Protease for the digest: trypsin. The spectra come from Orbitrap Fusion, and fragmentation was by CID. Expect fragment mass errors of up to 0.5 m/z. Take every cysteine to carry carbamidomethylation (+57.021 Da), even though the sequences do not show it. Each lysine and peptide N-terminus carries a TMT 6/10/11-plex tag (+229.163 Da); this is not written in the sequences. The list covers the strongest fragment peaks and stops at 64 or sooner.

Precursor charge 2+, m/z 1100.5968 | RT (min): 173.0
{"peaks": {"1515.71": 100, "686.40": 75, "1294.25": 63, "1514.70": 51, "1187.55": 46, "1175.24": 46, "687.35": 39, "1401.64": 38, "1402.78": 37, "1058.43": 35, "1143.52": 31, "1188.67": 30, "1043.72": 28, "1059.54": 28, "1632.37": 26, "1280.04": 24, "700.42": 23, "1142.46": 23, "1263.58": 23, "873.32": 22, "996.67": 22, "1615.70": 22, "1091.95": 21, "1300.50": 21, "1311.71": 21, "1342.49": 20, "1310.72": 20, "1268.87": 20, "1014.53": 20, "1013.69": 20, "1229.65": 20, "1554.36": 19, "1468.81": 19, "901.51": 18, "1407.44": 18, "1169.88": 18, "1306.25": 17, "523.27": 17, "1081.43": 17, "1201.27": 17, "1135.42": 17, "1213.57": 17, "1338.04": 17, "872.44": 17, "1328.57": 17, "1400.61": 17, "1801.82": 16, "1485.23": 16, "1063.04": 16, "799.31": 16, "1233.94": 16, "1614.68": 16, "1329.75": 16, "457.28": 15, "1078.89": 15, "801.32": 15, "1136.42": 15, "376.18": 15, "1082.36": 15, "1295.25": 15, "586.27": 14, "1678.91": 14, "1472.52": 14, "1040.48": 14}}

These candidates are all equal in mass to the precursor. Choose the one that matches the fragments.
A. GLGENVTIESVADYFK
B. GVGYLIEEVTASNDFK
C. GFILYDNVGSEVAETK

A, peptide GLGENVTIESVADYFK. Count of matched b and y ions: 19 for A, 2 for B and 2 for C.

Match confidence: confident
Fragment matches: 376.18 y1 | 457.28 b3 | 523.27 y2 | 586.27 b4 | 686.40 y3 | 687.35 y3 iso1 | 700.42 b5 | 799.31 b6 | 801.32 y4 | 872.44 y5 or a7 | 1013.69 b8 | 1040.48 y7-H2O | 1058.43 y7 | 1059.54 y7 iso1 | 1142.46 b9 | 1187.55 y8 | 1188.67 y8 iso1 | 1229.65 b10 | 1300.50 y9 | 1310.72 b11-H2O | 1311.71 b11-NH3 | 1328.57 b11 | 1329.75 b11 iso1 | 1401.64 y10 | 1402.78 y10 iso1 | 1514.70 b13 | 1614.68 y12